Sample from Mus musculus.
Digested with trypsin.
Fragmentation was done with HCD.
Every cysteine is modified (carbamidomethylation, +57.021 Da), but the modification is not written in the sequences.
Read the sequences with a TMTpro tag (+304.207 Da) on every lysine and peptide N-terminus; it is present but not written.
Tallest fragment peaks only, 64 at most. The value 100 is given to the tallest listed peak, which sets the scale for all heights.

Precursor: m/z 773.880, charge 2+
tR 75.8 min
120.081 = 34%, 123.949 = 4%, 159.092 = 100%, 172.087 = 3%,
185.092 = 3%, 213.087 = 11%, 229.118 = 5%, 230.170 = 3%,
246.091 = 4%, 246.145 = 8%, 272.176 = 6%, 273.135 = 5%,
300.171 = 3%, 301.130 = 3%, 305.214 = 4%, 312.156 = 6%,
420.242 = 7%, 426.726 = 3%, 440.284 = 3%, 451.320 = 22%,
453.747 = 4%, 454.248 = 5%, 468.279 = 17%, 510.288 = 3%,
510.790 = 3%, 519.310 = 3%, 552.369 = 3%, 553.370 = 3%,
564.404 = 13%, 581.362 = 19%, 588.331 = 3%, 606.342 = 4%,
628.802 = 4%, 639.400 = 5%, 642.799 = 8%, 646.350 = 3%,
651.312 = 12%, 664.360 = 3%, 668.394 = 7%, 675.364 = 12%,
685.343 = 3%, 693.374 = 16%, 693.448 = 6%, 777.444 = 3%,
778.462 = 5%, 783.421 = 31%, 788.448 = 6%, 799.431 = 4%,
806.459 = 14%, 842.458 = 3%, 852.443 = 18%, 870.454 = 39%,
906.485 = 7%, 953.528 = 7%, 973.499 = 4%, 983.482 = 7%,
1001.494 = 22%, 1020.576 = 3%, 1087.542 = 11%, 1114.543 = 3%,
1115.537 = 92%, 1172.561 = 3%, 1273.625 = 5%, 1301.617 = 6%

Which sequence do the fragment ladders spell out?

The neutral mass is 1545.745 Da for the 2+ precursor at m/z 773.880.

b series from the N-terminal end, starting value H+ (1.007):
b1 468.279: +467.272 = Y with the terminal +304.21
b2 581.362: +113.083 = L/I
b3 668.394: +87.032 = S
b4 783.421: +115.027 = D
b5 870.454: +87.033 = S
b6 1001.494: +131.040 = M
b7 1115.537: +114.043 = N
b8 1301.617: +186.080 = W
Gap from the last b ion to MH+ - H2O: 227.13 = perhaps A + R, or L/I + N, or Q + V (order unknown)

Result: YLSDSMNW[gap 227.13], incomplete where a mass is shown. Each L may be isoleucine.

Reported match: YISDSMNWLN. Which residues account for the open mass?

227.13 = LN (calculated 227.127)
The peptide's calculated mass is 1545.746 Da.

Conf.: 0.99
Annotation: 246.145 -> y2+ | 468.279 -> b1+ | 581.362 -> b2+ | 668.394 -> b3+ | 783.421 -> b4+ | 870.454 -> b5+ | 1001.494 -> b6+ | 1115.537 -> b7+ | 1301.617 -> b8+ | 229.118 -> y2-NH3+ | 852.443 -> b5-H2O+ | 983.482 -> b6-H2O+ | 440.284 -> a1+ | 553.370 -> a2+ | 842.458 -> a5+ | 973.499 -> a6+ | 1087.542 -> a7+ | 1273.625 -> a8+ | 246.091 -> MN internal | 272.176 -> WL-CO internal | 273.135 -> NW-CO internal | 300.171 -> WL internal | 301.130 -> NW internal | 159.092 -> imm(W) | 305.214 -> intact tag